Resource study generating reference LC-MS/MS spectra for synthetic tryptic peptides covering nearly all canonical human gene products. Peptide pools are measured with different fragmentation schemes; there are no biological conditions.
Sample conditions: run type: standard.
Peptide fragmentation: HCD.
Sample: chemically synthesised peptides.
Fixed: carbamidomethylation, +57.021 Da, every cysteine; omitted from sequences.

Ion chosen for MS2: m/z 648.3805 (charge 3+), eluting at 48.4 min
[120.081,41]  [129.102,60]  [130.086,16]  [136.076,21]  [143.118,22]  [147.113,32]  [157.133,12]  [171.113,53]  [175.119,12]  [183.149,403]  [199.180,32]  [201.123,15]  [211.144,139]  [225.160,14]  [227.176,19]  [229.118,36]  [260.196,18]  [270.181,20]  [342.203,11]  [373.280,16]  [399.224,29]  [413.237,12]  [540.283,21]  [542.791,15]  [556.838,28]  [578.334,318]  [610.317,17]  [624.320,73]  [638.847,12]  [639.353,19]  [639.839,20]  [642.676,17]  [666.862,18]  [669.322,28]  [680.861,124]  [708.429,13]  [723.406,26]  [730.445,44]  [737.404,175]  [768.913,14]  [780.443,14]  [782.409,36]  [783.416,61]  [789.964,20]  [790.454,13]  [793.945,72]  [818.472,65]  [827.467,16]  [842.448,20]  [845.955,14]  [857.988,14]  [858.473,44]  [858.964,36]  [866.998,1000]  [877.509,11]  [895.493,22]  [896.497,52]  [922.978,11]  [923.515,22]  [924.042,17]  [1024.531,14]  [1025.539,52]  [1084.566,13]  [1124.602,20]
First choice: PIPGYIVRNFHYLLIK
Conf.: strong
PTMs: none
Formula: C96H147N23O20
Calculated mass: 1942.1193 Da
Error: +0.2 ppm
Neutral mass: 1942.120 Da
Ion assignments: 867.00 -> y14^2+, 183.15 -> a2, 578.33 -> y14^3+, 211.14 -> b2, 818.47 -> y13^2+, 129.10 -> y1-H2O, 120.08 -> Imm-F, 147.11 -> y1, 199.18 -> LL-CO internal, 136.08 -> Imm-Y, 789.96 -> y12^2+, 639.35 -> b11-H2O^2+ isotope, 227.18 -> LL internal, 260.20 -> y2, 130.09 -> y1-NH3, 373.28 -> y3, 708.43 -> y11^2+, 638.85 -> b11-H2O^2+